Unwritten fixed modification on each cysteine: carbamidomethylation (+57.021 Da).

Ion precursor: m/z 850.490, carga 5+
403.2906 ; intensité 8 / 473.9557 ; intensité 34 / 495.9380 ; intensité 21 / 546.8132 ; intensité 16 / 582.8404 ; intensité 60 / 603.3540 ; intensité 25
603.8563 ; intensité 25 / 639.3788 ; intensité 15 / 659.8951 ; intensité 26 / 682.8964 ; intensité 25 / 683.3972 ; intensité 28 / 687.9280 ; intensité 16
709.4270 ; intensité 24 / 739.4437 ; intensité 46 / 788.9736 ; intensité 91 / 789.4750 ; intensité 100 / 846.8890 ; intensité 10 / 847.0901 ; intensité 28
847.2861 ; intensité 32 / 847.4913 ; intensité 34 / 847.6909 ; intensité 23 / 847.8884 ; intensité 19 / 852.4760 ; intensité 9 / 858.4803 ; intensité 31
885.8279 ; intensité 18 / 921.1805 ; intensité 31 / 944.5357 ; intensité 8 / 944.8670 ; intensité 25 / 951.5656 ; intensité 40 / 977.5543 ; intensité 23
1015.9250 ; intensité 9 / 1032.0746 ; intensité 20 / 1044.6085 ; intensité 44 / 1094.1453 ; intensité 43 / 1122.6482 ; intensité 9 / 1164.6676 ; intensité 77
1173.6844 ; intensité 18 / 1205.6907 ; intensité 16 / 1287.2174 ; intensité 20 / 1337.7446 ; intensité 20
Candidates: {"LGFSFVRITALLVAGSRLWVGTGNGVVISIPLTETVVLHR": 0.90}
Calculated monoisotopic mass: 4247.4311 Da; Share of listed intensity explained: 81%; From protein: C-Jun-amino-terminal kinase-interacting protein 3 (MAPK8IP3, Q9UPT6)
Peak annotations: b10²⁺ 546.81 | y10²⁺ 582.84 | b11²⁺ 603.35 | b11²⁺ iso1 603.86 | y11²⁺ 639.38 | b12²⁺ 659.90 | y12²⁺ 682.90 | y12²⁺ iso1 683.40 | b13²⁺ 709.43 | y13²⁺ 739.44 | y14²⁺ 788.97 | y14²⁺ iso1 789.48 | parent-H2O⁵⁺ 846.89 | parent-NH3⁵⁺ 847.09 | parent-NH3⁵⁺ iso1 847.29 | parent-NH3⁵⁺ iso2 847.49 | parent-NH3⁵⁺ iso3 847.69 | b25³⁺ 858.48 | y27³⁺ 944.54 | y27³⁺ iso1 944.87 | b18²⁺ 951.57 | y28³⁺ 977.55 | b19²⁺ 1044.61 | b20²⁺ 1094.15 | b21²⁺ 1122.65 | y10 1164.67 | b11 1205.69 | b25²⁺ 1287.22

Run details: The biological material was derived from Homo sapiens. The protease used was trypsin. The spectra were recorded with HCD fragmentation.